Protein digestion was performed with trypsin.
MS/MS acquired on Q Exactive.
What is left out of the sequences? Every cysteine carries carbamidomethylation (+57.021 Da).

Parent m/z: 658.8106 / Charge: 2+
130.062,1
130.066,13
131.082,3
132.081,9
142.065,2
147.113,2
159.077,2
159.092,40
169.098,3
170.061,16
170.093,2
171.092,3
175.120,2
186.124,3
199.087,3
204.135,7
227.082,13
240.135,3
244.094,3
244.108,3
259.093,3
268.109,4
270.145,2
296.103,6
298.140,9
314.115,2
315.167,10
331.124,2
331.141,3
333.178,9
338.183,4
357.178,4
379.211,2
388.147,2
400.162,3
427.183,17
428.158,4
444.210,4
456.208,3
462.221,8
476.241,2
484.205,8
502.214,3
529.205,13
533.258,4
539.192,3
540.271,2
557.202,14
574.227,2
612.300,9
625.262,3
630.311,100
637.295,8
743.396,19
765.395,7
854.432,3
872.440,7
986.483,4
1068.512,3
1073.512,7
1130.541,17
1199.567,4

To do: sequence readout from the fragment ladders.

At charge 2+, a precursor m/z of 658.8106 gives a neutral mass of 1315.607 Da.

The y series is read from the C-terminus and starts from water plus a proton (19.018):
y1 147.113: +128.095 = K
y2 204.135: +57.022 = G
y3 333.178: +129.043 = E
y4 462.221: +129.043 = E
y5 533.258: +71.037 = A
y6 630.311: +97.053 = P
y7 743.396: +113.085 = L/I
y8 872.440: +129.044 = E
y9 986.483: +114.043 = N
y10 1073.512: +87.029 = S
y11 1130.541: +57.029 = G
The gap from the last y ion to the whole peptide (MH+) is 186.07, which corresponds to W

Beginning at a proton (1.007), read the b ions from the N-terminus:
b2 244.108: +243.101 = perhaps D + Q, or E + N, or G + W (order unknown)
b3 331.141: +87.033 = S
b5 574.227: +243.086 = perhaps D + Q, or E + N, or G + W (order unknown)

The sequence assigned to this spectrum is WGSNELPAEEGK, and its computed mass is 1315.604 Da. These steps cannot tell L from I.

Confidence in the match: confident, 99%
Fragment ions:
630.311,y(6)
159.092,Imm-W
743.396,y(7)
1130.541,y(11)
427.183,internal-PAEE
557.202,b(5)-NH3
315.167,y(3)-H2O
333.178,y(3)
298.140,internal-PAE
612.300,y(6)-H2O
462.221,y(4)
484.205,internal-PAEEG
1073.512,y(10)
204.135,y(2)
872.440,y(8)
986.483,y(9)
533.258,y(5)
357.178,internal-NEL
444.210,y(4)-H2O
428.158,b(4)-NH3
169.098,internal-PA
854.432,y(8)-H2O
244.094,internal-NE
244.108,b(2)
186.124,y(2)-H2O
259.093,internal-EE
331.141,b(3)
574.227,b(5)
388.147,internal-GSNE
331.124,internal-SNE
147.113,y(1)
Probably mixed in: SAETEKEMATMKEEFGR, charge 3, m/z 658.64; its peaks: b(2) 159.077, y(1) 175.120, y(3) 379.211, y(5) 637.295, y(6) 765.395, y(9) 1068.512